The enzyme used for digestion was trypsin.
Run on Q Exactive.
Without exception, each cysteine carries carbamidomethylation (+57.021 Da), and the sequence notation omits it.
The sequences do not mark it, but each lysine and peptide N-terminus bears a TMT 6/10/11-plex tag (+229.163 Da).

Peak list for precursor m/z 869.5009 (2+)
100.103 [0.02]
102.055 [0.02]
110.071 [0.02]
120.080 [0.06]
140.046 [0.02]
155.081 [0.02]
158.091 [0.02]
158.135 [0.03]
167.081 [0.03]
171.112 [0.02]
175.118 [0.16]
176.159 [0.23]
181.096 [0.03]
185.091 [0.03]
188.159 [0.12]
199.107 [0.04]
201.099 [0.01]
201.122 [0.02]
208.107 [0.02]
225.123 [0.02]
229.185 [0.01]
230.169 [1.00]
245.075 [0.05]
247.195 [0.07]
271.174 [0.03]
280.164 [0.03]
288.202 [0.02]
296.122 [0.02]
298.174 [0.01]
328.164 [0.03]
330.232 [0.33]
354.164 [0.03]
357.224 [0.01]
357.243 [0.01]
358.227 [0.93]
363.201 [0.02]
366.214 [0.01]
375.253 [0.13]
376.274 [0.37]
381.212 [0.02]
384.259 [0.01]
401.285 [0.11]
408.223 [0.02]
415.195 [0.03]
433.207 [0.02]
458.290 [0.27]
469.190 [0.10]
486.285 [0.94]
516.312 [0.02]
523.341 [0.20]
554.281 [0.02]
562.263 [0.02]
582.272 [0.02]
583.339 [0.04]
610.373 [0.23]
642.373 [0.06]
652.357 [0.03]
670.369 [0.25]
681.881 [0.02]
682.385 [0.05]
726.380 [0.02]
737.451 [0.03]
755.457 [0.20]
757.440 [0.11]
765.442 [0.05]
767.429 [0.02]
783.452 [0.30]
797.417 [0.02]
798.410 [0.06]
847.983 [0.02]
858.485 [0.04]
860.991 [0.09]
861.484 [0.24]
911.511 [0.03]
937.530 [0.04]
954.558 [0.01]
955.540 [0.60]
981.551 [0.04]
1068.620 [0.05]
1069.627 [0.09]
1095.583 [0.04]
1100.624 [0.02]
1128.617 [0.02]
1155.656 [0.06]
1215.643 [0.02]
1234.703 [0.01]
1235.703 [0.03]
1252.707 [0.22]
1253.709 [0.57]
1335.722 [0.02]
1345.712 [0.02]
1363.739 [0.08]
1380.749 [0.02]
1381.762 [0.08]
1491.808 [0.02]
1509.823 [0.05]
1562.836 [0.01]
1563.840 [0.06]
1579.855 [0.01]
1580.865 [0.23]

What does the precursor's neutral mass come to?
The m/z less the proton mass (1.00728), all multiplied by 2, is 1736.987 Da.

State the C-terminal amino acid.
The residue is lysine (K).

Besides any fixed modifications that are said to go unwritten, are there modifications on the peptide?
Nope.

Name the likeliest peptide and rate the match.
- QQPSLPTFSFK (99%)

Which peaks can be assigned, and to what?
{"F immonium": 120.080, "internal PS-H2O": 167.081, "internal PT-CO": 171.112, "internal PT-H2O": 181.096, "internal PS": 185.091, "internal PT": 199.107, "internal SL": 201.122, "cleaved tag": 230.169, "internal PSL-H2O": 280.164, "internal PSL": 298.174, "a1": 330.232, "b1": 358.227, "y1": 376.274, "internal PTFS": 433.207, "a2": 458.290, "b2": 486.285, "y2": 523.341, "b3": 583.339, "y3": 610.373, "a4": 642.373, "b4-H2O": 652.357, "b4": 670.369, "y10-H2O²⁺": 681.881, "a5": 755.457, "y4": 757.440, "b5-H2O": 765.442, "b5": 783.452, "y5": 858.485, "y6-H2O": 937.530, "y6": 955.540, "b7": 981.551, "y7": 1068.620, "a8": 1100.624, "b8": 1128.617, "y8": 1155.656, "b9": 1215.643, "y9-H2O": 1234.703, "y9": 1252.707, "y10-NH3": 1363.739}

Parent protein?
UspA domain-containing protein (NEMVEDRAFT_v1g242155, A7S1B4), residues 40 to 50.

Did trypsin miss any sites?
No, none.

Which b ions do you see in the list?
b1, b2, b3, b4, b5, b7, b8 and b9.

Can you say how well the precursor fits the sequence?
From the calculated m/z, 869.5006, an error of +0.3 ppm follows.